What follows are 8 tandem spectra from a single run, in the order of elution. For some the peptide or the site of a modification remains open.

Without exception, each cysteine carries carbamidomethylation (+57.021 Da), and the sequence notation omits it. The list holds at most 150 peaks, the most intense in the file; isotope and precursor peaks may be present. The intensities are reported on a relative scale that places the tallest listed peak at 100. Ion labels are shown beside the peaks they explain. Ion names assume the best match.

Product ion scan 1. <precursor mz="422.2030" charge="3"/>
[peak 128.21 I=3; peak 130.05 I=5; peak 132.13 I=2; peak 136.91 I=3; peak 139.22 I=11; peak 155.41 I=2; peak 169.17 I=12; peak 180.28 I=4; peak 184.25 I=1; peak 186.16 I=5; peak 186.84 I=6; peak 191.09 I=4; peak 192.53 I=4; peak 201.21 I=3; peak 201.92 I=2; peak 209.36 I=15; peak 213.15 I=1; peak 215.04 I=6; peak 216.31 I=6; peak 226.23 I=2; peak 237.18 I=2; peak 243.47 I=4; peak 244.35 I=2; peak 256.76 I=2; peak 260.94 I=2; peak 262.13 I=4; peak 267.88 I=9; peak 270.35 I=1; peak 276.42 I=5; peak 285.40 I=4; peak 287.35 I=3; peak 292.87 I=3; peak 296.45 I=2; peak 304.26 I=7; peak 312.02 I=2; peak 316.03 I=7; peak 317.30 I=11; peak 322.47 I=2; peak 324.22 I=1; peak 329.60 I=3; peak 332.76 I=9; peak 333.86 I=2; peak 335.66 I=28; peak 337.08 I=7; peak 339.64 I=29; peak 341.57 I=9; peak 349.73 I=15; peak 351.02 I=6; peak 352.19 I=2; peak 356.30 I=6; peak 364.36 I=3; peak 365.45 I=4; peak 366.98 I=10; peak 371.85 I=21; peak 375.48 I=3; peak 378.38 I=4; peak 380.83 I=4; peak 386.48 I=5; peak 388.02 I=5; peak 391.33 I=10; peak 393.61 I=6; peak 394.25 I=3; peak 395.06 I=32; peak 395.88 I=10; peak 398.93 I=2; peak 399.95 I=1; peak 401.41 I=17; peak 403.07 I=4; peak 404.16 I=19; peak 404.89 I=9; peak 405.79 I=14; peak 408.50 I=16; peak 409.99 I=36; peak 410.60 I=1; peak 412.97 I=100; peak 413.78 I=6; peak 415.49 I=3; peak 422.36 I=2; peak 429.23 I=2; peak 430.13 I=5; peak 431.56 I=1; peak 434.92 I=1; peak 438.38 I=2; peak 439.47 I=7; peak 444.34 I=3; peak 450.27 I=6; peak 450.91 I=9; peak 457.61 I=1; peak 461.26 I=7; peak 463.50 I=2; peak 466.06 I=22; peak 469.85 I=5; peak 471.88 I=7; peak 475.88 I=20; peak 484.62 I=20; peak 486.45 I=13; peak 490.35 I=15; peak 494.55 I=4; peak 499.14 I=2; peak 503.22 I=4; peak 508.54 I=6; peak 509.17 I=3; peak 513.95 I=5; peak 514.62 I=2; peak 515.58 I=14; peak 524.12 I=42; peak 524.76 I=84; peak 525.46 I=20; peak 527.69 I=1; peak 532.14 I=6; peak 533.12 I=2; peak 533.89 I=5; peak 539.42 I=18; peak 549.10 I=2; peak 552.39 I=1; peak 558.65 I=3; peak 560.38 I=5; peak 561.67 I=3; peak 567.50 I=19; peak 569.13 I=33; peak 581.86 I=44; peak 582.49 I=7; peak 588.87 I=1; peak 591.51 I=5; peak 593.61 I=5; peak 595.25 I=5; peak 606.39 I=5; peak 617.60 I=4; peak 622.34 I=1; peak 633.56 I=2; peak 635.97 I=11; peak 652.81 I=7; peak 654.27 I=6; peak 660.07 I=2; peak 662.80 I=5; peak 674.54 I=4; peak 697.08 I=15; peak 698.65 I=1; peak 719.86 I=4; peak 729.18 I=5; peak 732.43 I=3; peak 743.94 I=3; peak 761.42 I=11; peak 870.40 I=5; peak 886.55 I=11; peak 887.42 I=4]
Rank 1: none found

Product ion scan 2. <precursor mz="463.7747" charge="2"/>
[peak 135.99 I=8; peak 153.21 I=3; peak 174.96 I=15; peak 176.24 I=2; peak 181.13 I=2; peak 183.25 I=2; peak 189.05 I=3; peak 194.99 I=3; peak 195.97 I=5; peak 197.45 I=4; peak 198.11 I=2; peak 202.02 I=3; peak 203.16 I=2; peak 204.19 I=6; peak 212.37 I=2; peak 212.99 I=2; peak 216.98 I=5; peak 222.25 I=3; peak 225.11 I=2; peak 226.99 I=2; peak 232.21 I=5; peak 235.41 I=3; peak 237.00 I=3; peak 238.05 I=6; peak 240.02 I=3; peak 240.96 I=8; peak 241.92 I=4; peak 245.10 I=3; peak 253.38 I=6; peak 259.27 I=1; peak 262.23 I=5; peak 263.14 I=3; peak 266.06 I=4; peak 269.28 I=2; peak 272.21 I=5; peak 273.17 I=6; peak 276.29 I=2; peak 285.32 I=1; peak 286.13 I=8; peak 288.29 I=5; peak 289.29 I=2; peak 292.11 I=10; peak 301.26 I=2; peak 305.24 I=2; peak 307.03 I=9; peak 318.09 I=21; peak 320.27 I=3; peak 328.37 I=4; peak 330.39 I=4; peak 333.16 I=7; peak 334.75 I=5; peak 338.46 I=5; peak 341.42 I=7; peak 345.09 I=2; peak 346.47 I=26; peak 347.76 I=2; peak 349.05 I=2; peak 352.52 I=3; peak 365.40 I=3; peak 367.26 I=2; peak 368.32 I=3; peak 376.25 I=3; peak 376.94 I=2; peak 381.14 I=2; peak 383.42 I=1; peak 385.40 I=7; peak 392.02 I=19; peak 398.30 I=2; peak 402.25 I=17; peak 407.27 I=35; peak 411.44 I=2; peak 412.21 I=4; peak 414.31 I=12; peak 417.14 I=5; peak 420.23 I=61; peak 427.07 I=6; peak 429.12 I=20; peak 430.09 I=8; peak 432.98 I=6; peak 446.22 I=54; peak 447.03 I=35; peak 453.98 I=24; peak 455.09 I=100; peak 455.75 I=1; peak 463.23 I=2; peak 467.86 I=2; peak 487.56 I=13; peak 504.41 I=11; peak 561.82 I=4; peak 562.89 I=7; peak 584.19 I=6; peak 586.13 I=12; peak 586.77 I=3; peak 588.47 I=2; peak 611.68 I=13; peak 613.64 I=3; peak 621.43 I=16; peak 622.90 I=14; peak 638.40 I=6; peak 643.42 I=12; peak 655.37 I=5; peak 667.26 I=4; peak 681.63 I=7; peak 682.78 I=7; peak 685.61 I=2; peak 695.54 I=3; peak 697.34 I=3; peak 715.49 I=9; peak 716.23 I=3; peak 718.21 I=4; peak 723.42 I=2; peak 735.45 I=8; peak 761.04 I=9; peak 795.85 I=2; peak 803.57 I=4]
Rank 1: no reliable match

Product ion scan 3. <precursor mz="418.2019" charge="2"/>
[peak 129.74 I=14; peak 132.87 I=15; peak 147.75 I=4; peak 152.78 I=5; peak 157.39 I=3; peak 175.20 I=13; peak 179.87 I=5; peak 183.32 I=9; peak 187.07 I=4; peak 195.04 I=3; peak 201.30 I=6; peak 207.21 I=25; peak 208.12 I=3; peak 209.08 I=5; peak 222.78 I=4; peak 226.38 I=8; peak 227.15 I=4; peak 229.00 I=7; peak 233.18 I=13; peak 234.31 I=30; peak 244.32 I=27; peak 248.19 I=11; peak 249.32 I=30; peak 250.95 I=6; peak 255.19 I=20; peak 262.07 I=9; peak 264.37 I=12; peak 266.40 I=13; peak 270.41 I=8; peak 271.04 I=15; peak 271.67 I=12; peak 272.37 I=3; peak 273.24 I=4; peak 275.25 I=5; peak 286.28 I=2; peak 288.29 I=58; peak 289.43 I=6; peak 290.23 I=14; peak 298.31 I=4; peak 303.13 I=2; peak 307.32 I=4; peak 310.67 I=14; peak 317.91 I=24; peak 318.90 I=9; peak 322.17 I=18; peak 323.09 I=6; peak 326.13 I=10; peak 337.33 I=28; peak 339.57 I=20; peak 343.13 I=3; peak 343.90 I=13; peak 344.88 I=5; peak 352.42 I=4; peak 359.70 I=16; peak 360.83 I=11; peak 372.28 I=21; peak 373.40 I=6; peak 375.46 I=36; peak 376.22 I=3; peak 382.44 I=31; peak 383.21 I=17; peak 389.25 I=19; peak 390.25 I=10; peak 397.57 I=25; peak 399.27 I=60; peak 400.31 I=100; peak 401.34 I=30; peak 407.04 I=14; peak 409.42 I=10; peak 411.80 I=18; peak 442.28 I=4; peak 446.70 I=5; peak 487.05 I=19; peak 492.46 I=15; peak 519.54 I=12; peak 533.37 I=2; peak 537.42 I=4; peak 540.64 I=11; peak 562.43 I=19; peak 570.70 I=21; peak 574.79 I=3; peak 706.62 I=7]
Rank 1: unknown

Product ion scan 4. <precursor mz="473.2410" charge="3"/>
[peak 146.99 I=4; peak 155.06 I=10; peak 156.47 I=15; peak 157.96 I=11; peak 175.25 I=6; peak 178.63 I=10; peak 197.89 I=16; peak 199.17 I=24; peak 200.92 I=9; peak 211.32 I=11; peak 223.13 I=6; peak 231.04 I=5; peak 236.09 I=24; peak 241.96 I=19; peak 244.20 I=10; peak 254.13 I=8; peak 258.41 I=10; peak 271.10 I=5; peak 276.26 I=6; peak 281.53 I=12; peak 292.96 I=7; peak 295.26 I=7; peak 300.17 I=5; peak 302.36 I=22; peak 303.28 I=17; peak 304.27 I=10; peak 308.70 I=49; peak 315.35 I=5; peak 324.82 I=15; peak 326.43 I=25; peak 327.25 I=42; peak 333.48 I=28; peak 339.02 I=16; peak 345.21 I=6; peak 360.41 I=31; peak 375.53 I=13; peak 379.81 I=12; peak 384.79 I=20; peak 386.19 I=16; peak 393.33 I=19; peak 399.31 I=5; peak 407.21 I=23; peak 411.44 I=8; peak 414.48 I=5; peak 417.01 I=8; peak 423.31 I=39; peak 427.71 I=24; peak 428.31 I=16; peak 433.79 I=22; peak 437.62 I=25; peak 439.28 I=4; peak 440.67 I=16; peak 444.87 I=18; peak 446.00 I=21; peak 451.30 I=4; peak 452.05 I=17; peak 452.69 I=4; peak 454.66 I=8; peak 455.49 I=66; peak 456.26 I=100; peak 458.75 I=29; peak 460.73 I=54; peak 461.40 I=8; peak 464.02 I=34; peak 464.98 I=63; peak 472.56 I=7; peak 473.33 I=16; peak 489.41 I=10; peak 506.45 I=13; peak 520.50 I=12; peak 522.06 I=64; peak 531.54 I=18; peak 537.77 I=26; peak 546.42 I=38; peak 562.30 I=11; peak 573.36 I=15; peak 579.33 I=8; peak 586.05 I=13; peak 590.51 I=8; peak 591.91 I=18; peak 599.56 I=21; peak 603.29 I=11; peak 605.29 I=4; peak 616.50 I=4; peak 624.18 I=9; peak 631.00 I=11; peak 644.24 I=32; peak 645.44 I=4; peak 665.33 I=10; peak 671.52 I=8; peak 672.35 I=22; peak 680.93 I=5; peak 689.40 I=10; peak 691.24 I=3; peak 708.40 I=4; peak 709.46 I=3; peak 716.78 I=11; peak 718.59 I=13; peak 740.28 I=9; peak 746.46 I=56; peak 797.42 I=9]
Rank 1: no confident match

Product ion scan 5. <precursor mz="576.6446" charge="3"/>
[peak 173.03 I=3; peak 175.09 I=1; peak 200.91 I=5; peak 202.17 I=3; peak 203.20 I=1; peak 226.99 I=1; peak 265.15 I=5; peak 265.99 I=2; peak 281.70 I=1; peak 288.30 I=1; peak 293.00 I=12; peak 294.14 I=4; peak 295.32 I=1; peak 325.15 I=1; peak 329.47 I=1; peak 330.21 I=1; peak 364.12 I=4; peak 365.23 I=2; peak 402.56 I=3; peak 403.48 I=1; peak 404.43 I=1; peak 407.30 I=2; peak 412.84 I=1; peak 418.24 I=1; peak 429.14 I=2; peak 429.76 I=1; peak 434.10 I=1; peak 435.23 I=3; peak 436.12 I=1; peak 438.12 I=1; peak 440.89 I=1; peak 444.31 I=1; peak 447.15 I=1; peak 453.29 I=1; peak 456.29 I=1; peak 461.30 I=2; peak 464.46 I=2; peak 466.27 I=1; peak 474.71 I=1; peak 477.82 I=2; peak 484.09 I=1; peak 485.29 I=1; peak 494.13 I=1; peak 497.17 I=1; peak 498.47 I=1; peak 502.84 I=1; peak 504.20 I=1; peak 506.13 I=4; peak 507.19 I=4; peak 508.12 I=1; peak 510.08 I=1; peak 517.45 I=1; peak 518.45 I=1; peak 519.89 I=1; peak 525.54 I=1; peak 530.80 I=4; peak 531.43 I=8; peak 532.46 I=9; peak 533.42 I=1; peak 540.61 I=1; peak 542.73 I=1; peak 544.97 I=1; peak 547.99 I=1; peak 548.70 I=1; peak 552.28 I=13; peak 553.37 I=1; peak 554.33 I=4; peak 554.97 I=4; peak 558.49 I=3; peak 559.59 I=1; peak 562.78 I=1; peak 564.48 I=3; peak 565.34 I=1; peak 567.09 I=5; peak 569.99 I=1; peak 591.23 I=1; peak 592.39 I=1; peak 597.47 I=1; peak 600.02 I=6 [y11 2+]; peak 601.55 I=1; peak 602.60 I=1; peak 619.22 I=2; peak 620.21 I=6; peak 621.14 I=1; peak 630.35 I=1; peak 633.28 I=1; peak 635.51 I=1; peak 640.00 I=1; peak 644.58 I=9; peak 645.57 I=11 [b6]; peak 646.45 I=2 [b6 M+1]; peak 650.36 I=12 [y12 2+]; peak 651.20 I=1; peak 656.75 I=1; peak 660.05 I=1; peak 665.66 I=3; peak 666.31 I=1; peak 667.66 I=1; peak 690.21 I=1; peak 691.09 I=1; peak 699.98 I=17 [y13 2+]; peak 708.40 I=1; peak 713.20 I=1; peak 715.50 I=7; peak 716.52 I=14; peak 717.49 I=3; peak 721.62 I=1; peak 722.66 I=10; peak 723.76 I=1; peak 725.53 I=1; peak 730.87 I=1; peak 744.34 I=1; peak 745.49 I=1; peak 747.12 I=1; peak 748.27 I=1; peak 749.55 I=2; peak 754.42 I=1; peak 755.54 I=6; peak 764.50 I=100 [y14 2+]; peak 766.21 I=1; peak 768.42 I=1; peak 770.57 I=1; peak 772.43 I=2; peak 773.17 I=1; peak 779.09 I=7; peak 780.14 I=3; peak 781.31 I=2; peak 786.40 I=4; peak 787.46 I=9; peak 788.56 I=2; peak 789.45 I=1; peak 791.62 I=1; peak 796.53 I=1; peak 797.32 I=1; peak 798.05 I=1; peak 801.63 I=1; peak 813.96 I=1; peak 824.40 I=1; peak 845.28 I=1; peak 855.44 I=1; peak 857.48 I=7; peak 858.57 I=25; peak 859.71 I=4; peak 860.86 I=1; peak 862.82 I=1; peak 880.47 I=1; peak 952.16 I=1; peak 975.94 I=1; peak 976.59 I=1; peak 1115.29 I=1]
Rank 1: TVEVTDRPAELGDVVK (confidence 90%)

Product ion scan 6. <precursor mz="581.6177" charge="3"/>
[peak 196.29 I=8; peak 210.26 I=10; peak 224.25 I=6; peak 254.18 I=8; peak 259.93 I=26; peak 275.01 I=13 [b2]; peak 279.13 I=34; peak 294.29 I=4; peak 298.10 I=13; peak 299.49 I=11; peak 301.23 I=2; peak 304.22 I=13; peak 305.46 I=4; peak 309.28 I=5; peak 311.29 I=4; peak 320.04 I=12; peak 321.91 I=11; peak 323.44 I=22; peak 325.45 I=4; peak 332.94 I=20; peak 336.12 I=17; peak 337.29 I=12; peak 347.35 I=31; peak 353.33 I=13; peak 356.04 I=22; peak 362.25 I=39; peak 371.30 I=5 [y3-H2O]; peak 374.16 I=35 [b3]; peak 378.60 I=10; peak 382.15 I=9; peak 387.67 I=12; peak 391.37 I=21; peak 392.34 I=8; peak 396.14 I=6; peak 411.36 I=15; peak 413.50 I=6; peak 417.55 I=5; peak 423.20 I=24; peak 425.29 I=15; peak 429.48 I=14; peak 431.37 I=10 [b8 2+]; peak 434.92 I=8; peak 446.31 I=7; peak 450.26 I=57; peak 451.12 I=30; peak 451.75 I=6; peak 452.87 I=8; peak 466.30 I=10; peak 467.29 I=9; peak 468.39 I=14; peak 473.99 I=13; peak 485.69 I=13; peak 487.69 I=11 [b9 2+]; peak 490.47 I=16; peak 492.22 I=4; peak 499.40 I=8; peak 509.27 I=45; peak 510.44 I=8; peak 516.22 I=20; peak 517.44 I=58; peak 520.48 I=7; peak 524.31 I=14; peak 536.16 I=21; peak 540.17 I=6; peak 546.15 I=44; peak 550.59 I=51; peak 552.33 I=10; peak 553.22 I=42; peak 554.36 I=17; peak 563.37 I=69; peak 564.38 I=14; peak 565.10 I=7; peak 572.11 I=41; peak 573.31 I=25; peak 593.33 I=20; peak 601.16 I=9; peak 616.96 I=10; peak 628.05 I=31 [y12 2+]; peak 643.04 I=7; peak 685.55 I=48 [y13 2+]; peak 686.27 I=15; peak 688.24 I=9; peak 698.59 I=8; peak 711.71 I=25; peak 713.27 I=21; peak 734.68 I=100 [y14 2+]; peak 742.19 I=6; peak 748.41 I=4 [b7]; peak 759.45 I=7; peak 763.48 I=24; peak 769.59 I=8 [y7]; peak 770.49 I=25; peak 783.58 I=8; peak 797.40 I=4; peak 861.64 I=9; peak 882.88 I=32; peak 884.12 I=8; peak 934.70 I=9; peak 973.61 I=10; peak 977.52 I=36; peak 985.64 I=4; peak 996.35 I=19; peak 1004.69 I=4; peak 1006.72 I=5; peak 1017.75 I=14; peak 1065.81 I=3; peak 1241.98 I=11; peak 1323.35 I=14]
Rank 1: CNVDASTLLAGDHELK (confidence 25%)

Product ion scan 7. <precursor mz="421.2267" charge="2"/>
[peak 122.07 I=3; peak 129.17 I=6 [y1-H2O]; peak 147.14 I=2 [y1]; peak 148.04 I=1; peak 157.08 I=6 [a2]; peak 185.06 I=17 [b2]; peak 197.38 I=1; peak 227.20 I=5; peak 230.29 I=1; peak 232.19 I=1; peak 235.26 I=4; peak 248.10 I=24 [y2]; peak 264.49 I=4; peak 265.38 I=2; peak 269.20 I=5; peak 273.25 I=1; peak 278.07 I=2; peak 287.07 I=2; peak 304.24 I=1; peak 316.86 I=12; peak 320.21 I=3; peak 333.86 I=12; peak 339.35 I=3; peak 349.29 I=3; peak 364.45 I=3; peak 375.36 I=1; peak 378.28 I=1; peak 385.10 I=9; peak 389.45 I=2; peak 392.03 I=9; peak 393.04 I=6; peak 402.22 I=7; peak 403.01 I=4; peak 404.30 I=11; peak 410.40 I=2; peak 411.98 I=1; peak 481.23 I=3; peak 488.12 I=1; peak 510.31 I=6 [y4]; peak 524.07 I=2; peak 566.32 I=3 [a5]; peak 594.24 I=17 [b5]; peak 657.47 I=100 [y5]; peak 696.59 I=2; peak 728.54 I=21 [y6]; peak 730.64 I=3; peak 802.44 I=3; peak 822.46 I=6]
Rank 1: IAFFDTK (confidence 85%)

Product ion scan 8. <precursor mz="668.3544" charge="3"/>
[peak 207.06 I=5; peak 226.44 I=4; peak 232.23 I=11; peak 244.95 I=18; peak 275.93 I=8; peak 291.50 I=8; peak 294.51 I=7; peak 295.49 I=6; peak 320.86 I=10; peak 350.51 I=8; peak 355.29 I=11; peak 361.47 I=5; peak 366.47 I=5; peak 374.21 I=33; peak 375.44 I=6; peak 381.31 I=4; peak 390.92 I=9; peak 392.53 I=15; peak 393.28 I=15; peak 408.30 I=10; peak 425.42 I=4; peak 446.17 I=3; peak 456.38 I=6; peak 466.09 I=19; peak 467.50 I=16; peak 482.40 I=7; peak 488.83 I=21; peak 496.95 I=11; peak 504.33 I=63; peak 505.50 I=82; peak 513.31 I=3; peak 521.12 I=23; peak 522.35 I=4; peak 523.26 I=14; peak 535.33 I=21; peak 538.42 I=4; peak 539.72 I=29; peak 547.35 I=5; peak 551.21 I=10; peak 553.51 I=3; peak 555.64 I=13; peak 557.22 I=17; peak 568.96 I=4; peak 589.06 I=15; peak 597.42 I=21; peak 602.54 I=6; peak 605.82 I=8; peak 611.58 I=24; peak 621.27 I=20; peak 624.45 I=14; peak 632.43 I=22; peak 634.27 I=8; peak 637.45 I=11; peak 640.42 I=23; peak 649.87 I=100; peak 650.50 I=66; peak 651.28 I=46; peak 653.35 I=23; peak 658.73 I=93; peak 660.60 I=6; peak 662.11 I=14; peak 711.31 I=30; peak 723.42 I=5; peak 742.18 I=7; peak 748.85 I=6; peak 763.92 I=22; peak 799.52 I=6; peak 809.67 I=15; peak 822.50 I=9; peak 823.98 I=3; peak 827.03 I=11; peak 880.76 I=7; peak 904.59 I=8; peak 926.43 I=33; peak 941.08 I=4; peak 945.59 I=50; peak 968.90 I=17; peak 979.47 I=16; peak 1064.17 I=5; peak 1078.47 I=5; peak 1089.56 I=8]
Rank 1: no peptide assigned

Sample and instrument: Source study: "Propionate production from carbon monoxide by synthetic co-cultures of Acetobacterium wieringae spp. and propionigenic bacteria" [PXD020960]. The study's record names Acetobacterium wieringae and Anaerotignum neopropionicum DSM 3847. The study asks how a synthetic co-culture of the carboxydotrophic acetogen Acetobacterium wieringae strain JM and the propionigenic Anaerotignum neopropionicum converts carbon monoxide into propionate. Co-cultures grown on CO with acetate were sampled for proteomics at the acetogenic phase (day 4) and at later propionigenic phases (days 11 and 15); gel lanes were cut into slices and measured separately. Sample details: strain: Acetobacterium wieringae strain JM + Anaerotignum neopropionicum DSM 3847; material: cell pellet; treatment: carbon monoxide with 20 mM acetate; medium: basal medium with 1 mM formate, 0.1 g/L yeast extract, 20 mM acetate, CO/N2/CO2 (50:30:20) headspace; time: day 15; extract: SDS lysate, in-gel trypsin digest; fraction: gel slice 2. The peptides come from proteins digested with trypsin. The measurements used LTQ Orbitrap as the mass spectrometer and CID for fragmentation. Low-resolution MS/MS; allow 0.5 m/z on fragment masses.